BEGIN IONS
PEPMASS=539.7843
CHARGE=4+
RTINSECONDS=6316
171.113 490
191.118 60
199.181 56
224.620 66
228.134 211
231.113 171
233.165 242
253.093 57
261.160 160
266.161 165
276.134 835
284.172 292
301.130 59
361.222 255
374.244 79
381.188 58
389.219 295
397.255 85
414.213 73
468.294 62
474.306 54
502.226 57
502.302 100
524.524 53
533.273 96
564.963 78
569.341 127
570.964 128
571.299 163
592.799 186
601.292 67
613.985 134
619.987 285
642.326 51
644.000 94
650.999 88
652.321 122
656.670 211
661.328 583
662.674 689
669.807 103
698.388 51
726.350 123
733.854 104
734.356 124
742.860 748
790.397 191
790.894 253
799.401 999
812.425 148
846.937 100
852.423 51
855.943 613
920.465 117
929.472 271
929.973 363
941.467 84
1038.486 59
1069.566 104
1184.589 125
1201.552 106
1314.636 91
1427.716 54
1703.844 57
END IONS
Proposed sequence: AVGAFILYHDKENETAIHK (prob. 0.99)
Modifications: none
Theoretical neutral mass: 2155.1062 Da
Bonds covered: 16 of 18
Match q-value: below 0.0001
Source protein: FI07923p (Karybeta3, Q9VN44)
Protein positions: 193-211
Species: Drosophila melanogaster
Precursor neutral mass: 2155.108 Da
Residues the ladder does not order: A1-V2, H18-K19
Identified fragments: 171.113: b2, 228.134: b3, 233.165: int FI-28, 253.093: int HD, 261.160: int FI, 266.161: y2-18, 276.134: int GAF, 284.172: y2, 301.130: int YH, 374.244: int FIL, 381.188: int HDK, 389.219: int GAFI, 397.255: y3, 414.213: int LYH, 468.294: y4, 533.273: y13(3+), 569.341: y5, 570.964: y14(3+), 571.299: y14(3+)+i, 592.799: y10(2+), 619.987: y15(3+), 652.321: y11-18(2+), 661.328: y11(2+), 662.674: y17(3+), 698.388: y6, 733.854: y12-18(2+), 734.356: y12-18(2+)+i, 742.860: y12(2+), 790.397: y13-18(2+), 790.894: y13-17(2+), 799.401: y13(2+), 812.425: y7, 846.937: y14-18(2+), 855.943: y14(2+), 920.465: y15-18(2+), 929.472: y15(2+), 929.973: y15(2+)+i, 941.467: y8, 1069.566: y9, 1184.589: y10

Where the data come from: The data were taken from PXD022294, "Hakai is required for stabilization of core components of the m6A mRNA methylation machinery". The sample was sourced from Drosophila melanogaster. Sample conditions: strain: S2R+; material: cells; genotype: control knockdown (lacZ dsRNA). Protease used: trypsin. For these measurements the instrument was Q Exactive Plus and fragmentation was done by HCD.